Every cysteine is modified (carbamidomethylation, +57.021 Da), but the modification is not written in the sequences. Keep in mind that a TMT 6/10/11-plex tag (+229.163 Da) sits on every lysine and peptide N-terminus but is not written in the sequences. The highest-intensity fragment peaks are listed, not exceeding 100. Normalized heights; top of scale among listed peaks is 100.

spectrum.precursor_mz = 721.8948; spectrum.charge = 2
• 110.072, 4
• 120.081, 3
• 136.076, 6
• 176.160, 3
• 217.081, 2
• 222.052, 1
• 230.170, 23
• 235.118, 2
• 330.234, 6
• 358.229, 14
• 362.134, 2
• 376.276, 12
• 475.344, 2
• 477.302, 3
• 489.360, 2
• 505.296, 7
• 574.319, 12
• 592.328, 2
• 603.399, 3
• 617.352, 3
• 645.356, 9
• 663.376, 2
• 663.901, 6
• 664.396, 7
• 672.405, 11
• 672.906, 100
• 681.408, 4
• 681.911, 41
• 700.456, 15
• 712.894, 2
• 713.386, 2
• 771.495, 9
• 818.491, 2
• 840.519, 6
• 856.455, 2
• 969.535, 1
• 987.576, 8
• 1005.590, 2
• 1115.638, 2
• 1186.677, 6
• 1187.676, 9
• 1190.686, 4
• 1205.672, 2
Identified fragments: 120.081 -> F immonium, 230.170 -> whole tag, 330.234 -> a1, 358.229 -> b1, 376.276 -> y1, 477.302 -> a2, 489.360 -> y2, 505.296 -> b2, 574.319 -> b3-H3PO4, 603.399 -> y3, 645.356 -> b4-H3PO4, 672.906 -> p-H3PO4++, 700.456 -> y4, 712.894 -> p-H2O++, 713.386 -> p-NH3++, 771.495 -> y5, 840.519 -> y6-H3PO4, 856.455 -> b6-H3PO4, 969.535 -> b7-H3PO4, 987.576 -> y7-H3PO4
Candidates, best first:
#1 QFS[+79.9663]APNLK [high]
Formula: C57[13C]8H106N13[15N]2O19P | Calculated mass: 1441.7736 Da | Share of listed intensity explained: 66% | Protein match: Isoform 3 of Kinesin-like protein KIF1B (Kif1b, Q60575-3) | Taxon: Mus musculus | Precursor neutral mass: 1441.775 Da

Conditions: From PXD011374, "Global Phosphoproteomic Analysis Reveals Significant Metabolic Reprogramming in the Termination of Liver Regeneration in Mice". Organism(s): Mus musculus. The study maps protein phosphorylation in mouse liver at day 5 after partial hepatectomy, the termination phase of liver regeneration. It compares this with control liver. Samples were TMT-labelled and pooled, fractionated by high-pH reverse-phase chromatography, and phosphopeptides were enriched before LC-MS/MS. Sample conditions: material: liver; extract: phosphopeptides (IMAC enrichment). Digestion enzyme: trypsin. Fragmentation was carried out by HCD, with Q Exactive Plus as the instrument.